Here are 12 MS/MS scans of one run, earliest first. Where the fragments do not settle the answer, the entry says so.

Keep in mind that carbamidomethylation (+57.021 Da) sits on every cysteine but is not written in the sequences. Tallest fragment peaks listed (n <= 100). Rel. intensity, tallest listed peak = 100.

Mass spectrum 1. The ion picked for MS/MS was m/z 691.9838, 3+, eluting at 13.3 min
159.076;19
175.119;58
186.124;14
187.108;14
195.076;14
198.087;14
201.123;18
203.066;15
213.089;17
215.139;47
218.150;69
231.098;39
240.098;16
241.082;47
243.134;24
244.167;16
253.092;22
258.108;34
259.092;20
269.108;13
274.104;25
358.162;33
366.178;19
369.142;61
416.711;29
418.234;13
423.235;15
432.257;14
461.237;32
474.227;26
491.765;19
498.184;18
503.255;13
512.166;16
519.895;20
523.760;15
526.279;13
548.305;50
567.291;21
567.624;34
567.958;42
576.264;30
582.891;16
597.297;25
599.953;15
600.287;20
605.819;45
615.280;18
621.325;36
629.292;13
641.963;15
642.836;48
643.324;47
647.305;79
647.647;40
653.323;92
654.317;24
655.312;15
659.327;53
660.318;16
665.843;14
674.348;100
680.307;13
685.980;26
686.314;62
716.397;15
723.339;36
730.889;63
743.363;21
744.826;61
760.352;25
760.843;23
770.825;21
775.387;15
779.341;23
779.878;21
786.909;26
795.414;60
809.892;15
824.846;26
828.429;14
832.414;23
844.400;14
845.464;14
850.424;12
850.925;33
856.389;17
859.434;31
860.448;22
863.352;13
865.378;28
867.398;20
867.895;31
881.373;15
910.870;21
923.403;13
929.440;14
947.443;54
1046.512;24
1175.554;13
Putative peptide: EEQELHDIHS[Phospho]TRSKER
Assignment confidence: 0.45
Lower-ranked matches: EEQELHDIHSTRS[Phospho]KER, 0.35; EEQELHDIHST[Phospho]RSKER, 0.20
The peaks do not settle the modification site.
Peaks accounted for for the first candidate:
y1	175.119
a2	231.098
b2-H2O	241.082
b2	259.092
internal LHD	366.178
b3-H2O	369.142
y7-H3PO4++	423.235
y3	432.257
y8-H3PO4++	491.765
b4-H2O	498.184
y9-H3PO4++	548.305
y9++	597.297
y10-H3PO4++	605.819
precursor-H3PO4+++	659.327
y11-H3PO4++	674.348
precursor-H2O+++	685.980
precursor-NH3+++	686.314
y11++	723.339
y12-H3PO4++	730.889
y12++	779.878
y13-H3PO4++	795.414
y13++	844.400
y7-H3PO4	845.464
y14-H3PO4++	859.434
b7-H2O	863.352
b7	881.373

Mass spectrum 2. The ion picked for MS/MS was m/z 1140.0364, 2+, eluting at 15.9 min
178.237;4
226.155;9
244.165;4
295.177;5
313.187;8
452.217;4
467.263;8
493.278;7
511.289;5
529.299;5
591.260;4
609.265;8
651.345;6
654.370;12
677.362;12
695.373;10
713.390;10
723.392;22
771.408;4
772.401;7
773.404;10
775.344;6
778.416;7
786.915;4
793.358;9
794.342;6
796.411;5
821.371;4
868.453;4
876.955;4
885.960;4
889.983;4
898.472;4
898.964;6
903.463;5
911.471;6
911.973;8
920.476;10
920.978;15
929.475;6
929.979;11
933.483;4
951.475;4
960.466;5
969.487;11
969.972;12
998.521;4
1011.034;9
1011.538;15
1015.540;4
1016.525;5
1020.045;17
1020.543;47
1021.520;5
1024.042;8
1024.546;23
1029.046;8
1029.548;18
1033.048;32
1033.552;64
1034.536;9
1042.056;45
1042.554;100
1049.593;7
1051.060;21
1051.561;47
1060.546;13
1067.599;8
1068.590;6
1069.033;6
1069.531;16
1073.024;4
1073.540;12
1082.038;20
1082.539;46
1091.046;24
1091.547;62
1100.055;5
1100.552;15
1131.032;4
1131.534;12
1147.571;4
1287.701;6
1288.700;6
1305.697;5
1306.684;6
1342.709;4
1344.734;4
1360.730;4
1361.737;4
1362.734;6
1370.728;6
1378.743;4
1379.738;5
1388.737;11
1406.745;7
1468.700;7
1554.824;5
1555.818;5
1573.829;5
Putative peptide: AQGQIRS[Phospho]PTKTHTPSPTS[Phospho]PK
Assignment confidence: 0.80
Lower-ranked matches: AQGQIRS[Phospho]PTKTHTPSPT[Phospho]SPK, 0.10
The peaks do not settle the modification site.
Peaks accounted for for the first candidate:
y2-H2O	226.155
y2	244.165
y3-H3PO4	313.187
y5-H3PO4	511.289
y5-H2O	591.260
y5	609.265
b6	654.370
y7-H3PO4	695.373
b7-H3PO4	723.392
y7-H2O	775.344
b15-H3PO4++	786.915
y7	793.358
y8-H3PO4	796.411
b7	821.371
b17-H3PO4++	885.960
y16-H3PO4++	898.964
y9-H3PO4	933.483
y10-H3PO4	1034.536
b10-H3PO4	1049.593
precursor-H3PO4++	1091.046
precursor-H3PO4++ isotope	1091.547
precursor-H2O++	1131.032
precursor-NH3++	1131.534
b10	1147.571
b12-H3PO4	1287.701
b12-H3PO4 isotope	1288.700
y13-H3PO4	1360.730
y13-H3PO4 isotope	1361.737
y13-H3PO4 2nd isotope	1362.734
b13-H3PO4	1388.737
b13-H2O	1468.700

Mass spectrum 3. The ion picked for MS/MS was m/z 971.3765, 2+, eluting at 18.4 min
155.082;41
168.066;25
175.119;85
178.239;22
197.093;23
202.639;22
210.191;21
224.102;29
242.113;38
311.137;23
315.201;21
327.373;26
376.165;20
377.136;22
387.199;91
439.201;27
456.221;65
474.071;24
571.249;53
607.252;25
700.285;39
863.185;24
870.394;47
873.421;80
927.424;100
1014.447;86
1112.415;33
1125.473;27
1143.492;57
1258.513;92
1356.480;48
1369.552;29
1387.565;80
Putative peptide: GPSSQEDESGGLEDS[Phospho]PDR
Assignment confidence: 0.99
Peaks accounted for:
b2	155.082
y1	175.119
b3-H2O	224.102
b3	242.113
b4-H2O	311.137
y3	387.199
b5-H2O	439.201
y4-H3PO4	456.221
y5-H3PO4	571.249
y6-H3PO4	700.285
y8-H3PO4	870.394
y9-H3PO4	927.424
y10-H3PO4	1014.447
y10	1112.415
y11-H3PO4	1143.492
y12-H3PO4	1258.513
y12	1356.480
y13-H3PO4	1387.565

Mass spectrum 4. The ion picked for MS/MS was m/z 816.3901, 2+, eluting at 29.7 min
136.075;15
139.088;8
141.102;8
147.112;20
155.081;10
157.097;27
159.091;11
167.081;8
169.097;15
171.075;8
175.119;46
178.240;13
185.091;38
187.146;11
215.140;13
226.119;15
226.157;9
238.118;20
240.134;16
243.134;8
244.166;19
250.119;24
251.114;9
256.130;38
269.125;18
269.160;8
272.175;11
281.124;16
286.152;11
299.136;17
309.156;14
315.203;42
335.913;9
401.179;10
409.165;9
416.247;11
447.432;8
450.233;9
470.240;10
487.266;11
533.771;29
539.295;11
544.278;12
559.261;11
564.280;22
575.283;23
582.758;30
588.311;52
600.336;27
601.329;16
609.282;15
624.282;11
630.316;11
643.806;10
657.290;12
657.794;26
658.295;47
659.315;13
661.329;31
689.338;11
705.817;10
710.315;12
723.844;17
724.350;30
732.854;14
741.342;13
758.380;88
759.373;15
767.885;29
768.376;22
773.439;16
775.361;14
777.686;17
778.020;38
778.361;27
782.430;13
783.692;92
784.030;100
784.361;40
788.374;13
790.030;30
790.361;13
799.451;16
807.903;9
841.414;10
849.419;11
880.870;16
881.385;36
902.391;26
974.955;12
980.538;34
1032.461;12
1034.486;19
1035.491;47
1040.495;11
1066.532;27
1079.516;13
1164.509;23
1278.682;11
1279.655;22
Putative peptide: SPAPSNPTLS[Phospho]PSTPAK
Assignment confidence: 0.80
Lower-ranked matches: SPAPS[Phospho]NPTLSPSTPAK, 0.10; SPAPSNPT[Phospho]LSPSTPAK, 0.05
The peaks do not settle the modification site.
Peaks accounted for for the first candidate:
y1	147.112
a2	157.097
b2-H2O	167.081
b2	185.091
b3-H2O	238.118
b3	256.130
y3	315.203
y4	416.247
y6	600.336
y14++	724.350
y8-H3PO4	782.430
y10-H3PO4	980.538
y13-H3PO4	1278.682

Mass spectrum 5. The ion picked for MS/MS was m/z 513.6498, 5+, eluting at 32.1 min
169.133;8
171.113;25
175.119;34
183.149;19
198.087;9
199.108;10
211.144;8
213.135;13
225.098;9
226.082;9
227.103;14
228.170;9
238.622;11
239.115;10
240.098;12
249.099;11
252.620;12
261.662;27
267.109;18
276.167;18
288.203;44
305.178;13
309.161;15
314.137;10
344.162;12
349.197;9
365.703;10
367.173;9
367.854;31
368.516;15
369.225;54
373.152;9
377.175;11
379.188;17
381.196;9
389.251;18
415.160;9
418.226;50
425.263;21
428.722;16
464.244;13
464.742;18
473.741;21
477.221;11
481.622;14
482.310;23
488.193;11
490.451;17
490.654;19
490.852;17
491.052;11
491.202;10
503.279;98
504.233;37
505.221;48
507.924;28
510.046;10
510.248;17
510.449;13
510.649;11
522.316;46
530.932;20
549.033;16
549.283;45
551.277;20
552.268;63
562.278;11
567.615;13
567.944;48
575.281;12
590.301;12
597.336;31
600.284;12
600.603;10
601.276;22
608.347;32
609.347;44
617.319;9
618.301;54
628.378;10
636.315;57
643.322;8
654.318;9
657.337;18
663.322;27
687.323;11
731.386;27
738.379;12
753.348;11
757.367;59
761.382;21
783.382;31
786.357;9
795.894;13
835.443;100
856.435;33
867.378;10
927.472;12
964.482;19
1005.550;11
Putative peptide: QQQHLLQS[Phospho]PVSHHEPESPHLR
Assignment confidence: 0.99
Peaks accounted for:
y1	175.119
internal EP-CO	199.108
y3++	213.135
internal SH	225.098
internal EP	227.103
b2-H2O	239.115
b2-NH3	240.098
internal HE-H2O	249.099
b4-H2O++	252.620
y4++	261.662
internal HE	267.109
y2	288.203
y5++	305.178
b5-H2O++	309.161
internal PES	314.137
b6-H2O++	365.703
b3-H2O	367.173
y9+++	367.854
y7++	418.226
y3	425.263
y8-H2O++	473.741
internal SHHE	491.202
b4-H2O	504.233
b4-NH3	505.221
y13+++	507.924
precursor-H2O^5	510.046
precursor-NH3^5	510.248
precursor-NH3^5 isotope	510.449
precursor-NH3^5 2nd isotope	510.649
y4	522.316
y9++	551.277
y5	609.347
b5-H2O	617.319
b5-NH3	618.301
y11-H2O++	654.318
y11++	663.322
internal PVSHHE	687.323
b6-NH3	731.386
y13++	761.382
y14-H3PO4++	795.894
y7	835.443
y8	964.482

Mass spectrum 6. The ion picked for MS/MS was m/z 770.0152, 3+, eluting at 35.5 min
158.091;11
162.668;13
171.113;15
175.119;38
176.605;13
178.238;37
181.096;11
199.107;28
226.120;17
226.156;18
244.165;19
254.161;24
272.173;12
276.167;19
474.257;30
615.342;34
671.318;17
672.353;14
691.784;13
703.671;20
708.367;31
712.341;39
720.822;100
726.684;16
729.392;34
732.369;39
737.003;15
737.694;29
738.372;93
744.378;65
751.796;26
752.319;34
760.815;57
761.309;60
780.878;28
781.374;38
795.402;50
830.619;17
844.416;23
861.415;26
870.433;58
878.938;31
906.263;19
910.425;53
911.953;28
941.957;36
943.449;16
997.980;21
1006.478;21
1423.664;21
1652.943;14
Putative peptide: TPEGS[Phospho]PVHGSGPSKDSFGELSR
Assignment confidence: 0.90
Peaks accounted for:
y1-NH3	158.091
a2	171.113
y1	175.119
b2-H2O	181.096
b2	199.107
y6	708.367
y14++	712.341
y15++	780.878
y15++ isotope	781.374
y7	795.402
y17-NH3++	870.433
y17++	878.938
y8	910.425
y19-H3PO4++	941.957
y20-H3PO4++	1006.478
y14	1423.664

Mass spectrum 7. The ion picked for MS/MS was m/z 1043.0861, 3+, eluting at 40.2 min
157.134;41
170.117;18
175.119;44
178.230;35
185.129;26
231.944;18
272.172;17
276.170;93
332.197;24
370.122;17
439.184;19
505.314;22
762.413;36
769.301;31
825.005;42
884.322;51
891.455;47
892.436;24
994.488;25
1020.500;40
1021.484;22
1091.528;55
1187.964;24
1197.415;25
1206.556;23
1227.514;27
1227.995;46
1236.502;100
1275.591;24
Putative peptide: ALFKPPEDS[Phospho]QDDESDS[Phospho]DAEEEQTTKR
Assignment confidence: 0.45
Lower-ranked matches: ALFKPPEDSQDDES[Phospho]DS[Phospho]DAEEEQTTKR, 0.35; ALFKPPEDS[Phospho]QDDES[Phospho]DSDAEEEQTTKR, 0.10
The peaks do not settle the modification site.
Peaks accounted for for the first candidate:
a2	157.134
y1	175.119
b2	185.129
b3	332.197
internal PPED	439.184
y4	505.314
y6	762.413
y7	891.455
y8	1020.500
y9	1091.528
y10	1206.556
y11-H3PO4	1275.591

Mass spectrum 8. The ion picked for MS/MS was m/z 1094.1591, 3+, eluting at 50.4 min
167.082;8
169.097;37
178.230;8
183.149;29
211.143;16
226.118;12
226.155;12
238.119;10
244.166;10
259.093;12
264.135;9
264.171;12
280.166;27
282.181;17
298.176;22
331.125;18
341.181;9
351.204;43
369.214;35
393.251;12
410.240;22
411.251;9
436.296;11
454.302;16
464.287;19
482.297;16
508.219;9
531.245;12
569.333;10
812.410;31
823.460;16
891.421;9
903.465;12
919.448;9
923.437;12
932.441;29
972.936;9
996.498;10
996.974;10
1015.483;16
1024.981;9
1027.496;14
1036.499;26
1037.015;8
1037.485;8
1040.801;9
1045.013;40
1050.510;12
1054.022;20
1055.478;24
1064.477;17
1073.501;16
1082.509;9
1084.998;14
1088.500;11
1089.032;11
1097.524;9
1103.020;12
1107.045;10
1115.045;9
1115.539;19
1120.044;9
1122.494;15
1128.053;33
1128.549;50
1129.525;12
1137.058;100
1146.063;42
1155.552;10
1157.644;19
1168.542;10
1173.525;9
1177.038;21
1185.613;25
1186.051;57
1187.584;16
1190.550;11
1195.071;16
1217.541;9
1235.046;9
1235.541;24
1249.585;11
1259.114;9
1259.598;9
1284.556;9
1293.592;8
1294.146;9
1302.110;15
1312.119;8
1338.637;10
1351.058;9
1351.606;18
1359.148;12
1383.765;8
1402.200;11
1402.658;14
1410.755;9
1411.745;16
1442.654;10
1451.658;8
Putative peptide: APISLSQDPS[Phospho]PPLNGSTTSCGPDRRTPS[Phospho]PK
Assignment confidence: 0.70
Lower-ranked matches: APISLSQDPSPPLNGSTTSCGPDRRT[Phospho]PS[Phospho]PK, 0.10; anything else, 0.20
The peaks do not settle the modification site.
Peaks accounted for for the first candidate:
b2	169.097
y2-H2O	226.155
y2	244.166
b3-H2O	264.171
internal PIS-H2O	280.166
b3	282.181
internal PIS	298.176
internal SQD	331.125
b4-H2O	351.204
b4	369.214
y4-H3PO4	410.240
a5	454.302
b5-H2O	464.287
b5	482.297
y4	508.219
b6	569.333
b8	812.410
y7-H2O	903.465
y8	1036.499
y20-H3PO4++	1054.022
precursor-NH3+++	1088.500
y20++	1103.020
y9-H2O	1115.539
b11	1173.525
y22-H3PO4++	1186.051
y10	1190.550
y22++	1235.046
y22++ isotope	1235.541

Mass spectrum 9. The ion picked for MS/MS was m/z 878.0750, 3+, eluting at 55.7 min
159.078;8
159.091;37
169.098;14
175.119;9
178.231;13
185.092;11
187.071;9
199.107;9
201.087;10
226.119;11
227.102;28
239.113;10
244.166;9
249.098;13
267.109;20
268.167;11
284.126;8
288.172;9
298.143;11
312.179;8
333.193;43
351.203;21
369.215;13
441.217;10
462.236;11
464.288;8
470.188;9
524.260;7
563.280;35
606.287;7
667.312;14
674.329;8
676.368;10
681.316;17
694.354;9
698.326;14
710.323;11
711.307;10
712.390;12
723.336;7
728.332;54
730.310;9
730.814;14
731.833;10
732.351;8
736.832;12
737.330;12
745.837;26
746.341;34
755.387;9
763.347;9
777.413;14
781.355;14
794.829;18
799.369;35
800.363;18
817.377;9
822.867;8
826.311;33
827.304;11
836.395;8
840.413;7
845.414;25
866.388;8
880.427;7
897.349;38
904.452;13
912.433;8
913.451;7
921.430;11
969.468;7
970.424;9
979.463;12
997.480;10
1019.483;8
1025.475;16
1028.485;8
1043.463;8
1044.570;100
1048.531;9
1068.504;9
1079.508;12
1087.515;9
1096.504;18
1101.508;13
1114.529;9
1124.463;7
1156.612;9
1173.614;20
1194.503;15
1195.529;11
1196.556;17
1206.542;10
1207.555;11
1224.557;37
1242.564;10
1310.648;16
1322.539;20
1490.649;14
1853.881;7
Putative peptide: RQSS[Phospho]TADAPEAQHEPGITITEWK
Assignment confidence: 0.45
Lower-ranked matches: RQS[Phospho]STADAPEAQHEPGITITEWK, 0.35; RQSST[Phospho]ADAPEAQHEPGITITEWK, 0.20
The peaks do not settle the modification site.
Peaks accounted for for the first candidate:
internal AD-CO	159.078
Imm-W	159.091
internal AP	169.098
internal AD	187.071
internal PE-CO	199.107
internal EA	201.087
internal PE	227.102
internal HE-CO	239.113
internal HE-H2O	249.098
internal HE	267.109
internal PGI	268.167
internal DAP	284.126
internal APE	298.143
y2	333.193
internal PGIT	369.215
b4-H3PO4	441.217
y3	462.236
y4	563.280
y5	676.368
b13-H3PO4++	681.316
b7-H3PO4	728.332
b13++	730.310
b13++ isotope	730.814
b14-H3PO4++	745.837
b14-H3PO4++ isotope	746.341
y13++	755.387
y6	777.413
b14++	794.829
b8-H3PO4	799.369
b16-H3PO4++	822.867
b7	826.311
precursor-H3PO4+++	845.414
b8	897.349
b18-NH3++	970.424
b10-H3PO4	1025.475
y9	1044.570
b11-H3PO4	1096.504
b21-H3PO4++	1101.508
y10	1173.614
b12-H3PO4	1224.557
b12	1322.539
b14-H3PO4	1490.649

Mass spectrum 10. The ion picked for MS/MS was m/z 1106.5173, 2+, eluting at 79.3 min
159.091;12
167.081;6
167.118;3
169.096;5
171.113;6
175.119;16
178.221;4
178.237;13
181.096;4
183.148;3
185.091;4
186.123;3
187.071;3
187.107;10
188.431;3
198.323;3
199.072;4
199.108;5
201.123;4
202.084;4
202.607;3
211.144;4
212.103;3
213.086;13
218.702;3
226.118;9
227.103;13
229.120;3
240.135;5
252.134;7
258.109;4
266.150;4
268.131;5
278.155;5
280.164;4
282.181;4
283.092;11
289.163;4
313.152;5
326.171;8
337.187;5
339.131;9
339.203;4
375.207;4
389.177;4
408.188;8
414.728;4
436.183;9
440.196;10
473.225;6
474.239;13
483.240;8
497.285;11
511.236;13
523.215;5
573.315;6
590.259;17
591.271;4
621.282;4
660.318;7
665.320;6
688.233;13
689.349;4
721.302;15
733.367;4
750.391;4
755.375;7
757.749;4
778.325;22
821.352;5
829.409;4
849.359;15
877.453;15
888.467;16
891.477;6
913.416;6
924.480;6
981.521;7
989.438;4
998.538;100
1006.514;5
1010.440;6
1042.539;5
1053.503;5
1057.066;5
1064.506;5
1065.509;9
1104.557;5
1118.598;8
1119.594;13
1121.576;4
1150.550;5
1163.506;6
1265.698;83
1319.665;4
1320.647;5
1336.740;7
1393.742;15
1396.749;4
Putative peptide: [Gln->pyro-Glu]-QSGT[Phospho]PPGMGAPGIPGASIVGGAGGR
Assignment confidence: 0.95
Peaks accounted for:
internal AP	169.096
internal GI	171.113
y1	175.119
internal IP-CO	183.148
b2	199.072
internal SI	201.123
internal IP	211.144
internal GAP	226.118
internal PPG	252.134
y3	289.163
internal PGAS	313.152
b4-H3PO4	339.131
internal APGI	339.203
b5-H3PO4	436.183
internal PPGMG	440.196
y6	474.239
internal PPGMGA	511.236
y7	573.315
b7-H3PO4	590.259
b7	688.233
b8-H3PO4	721.302
b9-H3PO4	778.325
b10-H3PO4	849.359
y21++	888.467
y12-NH3	981.521
y12	998.538
y15	1265.698
y16	1336.740
y17	1393.742

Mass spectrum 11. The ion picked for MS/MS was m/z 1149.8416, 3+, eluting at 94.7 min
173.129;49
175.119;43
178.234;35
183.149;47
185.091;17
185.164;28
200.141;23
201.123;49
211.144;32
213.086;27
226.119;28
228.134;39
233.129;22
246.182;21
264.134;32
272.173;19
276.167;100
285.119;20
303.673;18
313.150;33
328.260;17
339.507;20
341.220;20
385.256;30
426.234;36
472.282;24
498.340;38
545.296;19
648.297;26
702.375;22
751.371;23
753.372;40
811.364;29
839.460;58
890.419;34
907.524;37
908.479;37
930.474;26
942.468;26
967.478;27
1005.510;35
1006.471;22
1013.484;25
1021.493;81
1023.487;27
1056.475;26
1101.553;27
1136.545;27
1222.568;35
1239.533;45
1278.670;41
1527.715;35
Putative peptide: SLFGFSGSHSYS[Phospho]PITVESDFSNPLYEAGDTR
Assignment confidence: 0.30
Lower-ranked matches: SLFGFS[Phospho]GSHSYSPITVESDFSNPLYEAGDTR, 0.20; SLFGFSGSHS[Phospho]YSPITVESDFSNPLYEAGDTR, 0.15; SLFGFSGS[Phospho]HSYSPITVESDFSNPLYEAGDTR, 0.15; anything else, 0.20
The peaks do not settle the modification site.
Peaks accounted for for the first candidate:
a2	173.129
y1	175.119
b2	201.123
y2	276.167
y6	648.297
y7	811.364
y9	1021.493
y11	1222.568
b12-H3PO4	1239.533

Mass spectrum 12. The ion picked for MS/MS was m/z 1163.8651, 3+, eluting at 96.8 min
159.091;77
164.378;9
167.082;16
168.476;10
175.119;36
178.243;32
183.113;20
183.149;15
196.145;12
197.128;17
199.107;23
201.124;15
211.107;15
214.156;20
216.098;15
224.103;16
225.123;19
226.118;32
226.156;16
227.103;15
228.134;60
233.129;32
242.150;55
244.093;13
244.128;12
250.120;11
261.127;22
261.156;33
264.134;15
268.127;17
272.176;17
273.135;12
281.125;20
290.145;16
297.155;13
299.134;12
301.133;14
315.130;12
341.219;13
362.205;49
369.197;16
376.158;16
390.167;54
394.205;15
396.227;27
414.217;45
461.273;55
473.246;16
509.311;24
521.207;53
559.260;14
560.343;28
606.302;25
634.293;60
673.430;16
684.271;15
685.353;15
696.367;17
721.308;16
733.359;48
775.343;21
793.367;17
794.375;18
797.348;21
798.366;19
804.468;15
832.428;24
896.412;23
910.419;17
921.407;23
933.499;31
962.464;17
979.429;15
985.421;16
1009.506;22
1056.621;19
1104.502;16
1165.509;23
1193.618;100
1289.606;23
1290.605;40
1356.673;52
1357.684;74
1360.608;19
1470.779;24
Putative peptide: LQSTEFS[Phospho]PSGSEAGS[Phospho]PGLQIYPYEMLVVTNK
Assignment confidence: 0.30
Lower-ranked matches: LQSTEFSPS[Phospho]GSEAGS[Phospho]PGLQIYPYEMLVVTNK, 0.20; LQSTEFSPSGS[Phospho]EAGS[Phospho]PGLQIYPYEMLVVTNK, 0.15; anything else, 0.35
The peaks do not settle the modification site.
Peaks accounted for for the first candidate:
a2	214.156
b2-NH3	225.123
b2	242.150
y2-NH3	244.128
y2	261.156
y3	362.205
internal PYE	390.167
internal PGLQ	396.227
y4	461.273
internal EMLV	473.246
internal PGLQI	509.311
internal PYEM	521.207
y5	560.343
internal PYEML	634.293
y6	673.430
internal PYEMLV	733.359
y7	804.468
y8	933.499
y10	1193.618
y11	1356.673
y11 isotope	1357.684
b14-H3PO4	1360.608

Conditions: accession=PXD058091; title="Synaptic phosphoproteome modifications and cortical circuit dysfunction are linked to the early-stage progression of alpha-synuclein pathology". The sample is from Mus musculus. Sample conditions: strain: C57; material: sensorimotor cortex homogenate; treatment: monomeric alpha-synuclein (control); time: 3 months post-injection; extract: phosphopeptide enrichment (PolyMAC). Digested with trypsin. Mass spectrometer: Orbitrap Fusion Lumos. Fragmentation method: HCD.